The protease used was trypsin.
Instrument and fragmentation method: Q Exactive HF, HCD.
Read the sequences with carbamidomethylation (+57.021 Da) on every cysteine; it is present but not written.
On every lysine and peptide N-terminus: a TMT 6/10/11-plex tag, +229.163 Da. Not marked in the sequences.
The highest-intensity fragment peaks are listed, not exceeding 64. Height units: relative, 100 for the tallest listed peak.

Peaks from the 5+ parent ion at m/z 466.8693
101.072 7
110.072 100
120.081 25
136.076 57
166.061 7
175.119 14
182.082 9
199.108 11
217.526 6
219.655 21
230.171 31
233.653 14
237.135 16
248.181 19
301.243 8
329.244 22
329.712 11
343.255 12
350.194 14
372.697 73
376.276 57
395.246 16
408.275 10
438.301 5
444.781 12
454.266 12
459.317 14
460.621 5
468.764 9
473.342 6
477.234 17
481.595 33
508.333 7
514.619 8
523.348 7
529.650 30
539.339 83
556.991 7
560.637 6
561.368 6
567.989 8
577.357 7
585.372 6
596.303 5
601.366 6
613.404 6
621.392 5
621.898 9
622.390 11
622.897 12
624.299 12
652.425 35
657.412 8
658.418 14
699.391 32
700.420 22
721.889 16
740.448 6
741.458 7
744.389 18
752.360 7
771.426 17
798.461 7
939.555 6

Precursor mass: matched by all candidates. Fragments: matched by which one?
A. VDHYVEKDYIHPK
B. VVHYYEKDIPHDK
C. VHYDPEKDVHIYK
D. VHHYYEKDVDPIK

VHYDPEKDVHIYK, choice C. For the b and y ions, the match counts are 5 for A, 2 for B, 15 for C and 3 for D.

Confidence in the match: confident
Ions assigned: 376.276 -> y1 | 539.339 -> y2 | 652.425 -> y3 | 395.246 -> y4(2+) | 444.781 -> y5(2+) | 529.650 -> y9(3+) | 567.989 -> y10(3+) | 329.244 -> b1 | 233.653 -> b2(2+) | 744.389 -> b4 | 372.697 -> b4(2+) | 721.889 -> b8(2+) | 481.595 -> b8(3+) | 771.426 -> b9(2+) | 514.619 -> b9(3+) | 301.243 -> a1 | 438.301 -> a2 | 601.366 -> a3 | 237.135 -> int VH | 699.391 -> int DPEK | 798.461 -> int PEKDV | 110.072 -> imm H | 136.076 -> imm Y | 230.171 -> cleaved tag